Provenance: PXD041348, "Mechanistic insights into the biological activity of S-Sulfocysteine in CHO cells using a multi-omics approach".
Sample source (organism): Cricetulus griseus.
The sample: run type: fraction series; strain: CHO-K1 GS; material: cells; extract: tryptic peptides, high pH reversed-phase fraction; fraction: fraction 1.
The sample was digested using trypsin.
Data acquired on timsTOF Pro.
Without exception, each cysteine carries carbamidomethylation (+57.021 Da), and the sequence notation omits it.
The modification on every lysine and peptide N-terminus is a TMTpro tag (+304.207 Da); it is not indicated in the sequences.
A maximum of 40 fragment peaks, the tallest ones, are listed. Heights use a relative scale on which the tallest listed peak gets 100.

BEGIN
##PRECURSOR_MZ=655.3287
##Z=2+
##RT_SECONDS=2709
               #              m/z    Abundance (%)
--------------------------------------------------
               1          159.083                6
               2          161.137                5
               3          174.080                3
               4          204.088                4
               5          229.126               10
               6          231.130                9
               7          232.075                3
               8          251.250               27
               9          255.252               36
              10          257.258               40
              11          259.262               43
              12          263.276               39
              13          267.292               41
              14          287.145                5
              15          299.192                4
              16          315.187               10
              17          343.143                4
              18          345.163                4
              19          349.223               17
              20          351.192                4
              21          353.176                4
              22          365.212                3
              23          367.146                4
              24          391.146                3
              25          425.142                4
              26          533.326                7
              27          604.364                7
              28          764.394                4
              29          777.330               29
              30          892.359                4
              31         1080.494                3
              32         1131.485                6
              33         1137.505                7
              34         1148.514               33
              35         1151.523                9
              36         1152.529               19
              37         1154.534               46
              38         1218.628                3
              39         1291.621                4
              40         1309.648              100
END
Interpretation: LDACNQER 90%
PTMs: only the fixed ones
Calculated mass: 1308.6417 Da
Intensity explained: 25%
Backbone bonds with an ion: 4 of 7
Neutral mass: 1308.643 Da
Residues whose order the peaks leave open: N5-R8
Fragment matches: 533.33 is b2 | 604.36 is b3 | 764.39 is b4 | 777.33 is y6 | 892.36 is y7 | 1309.65 is precursor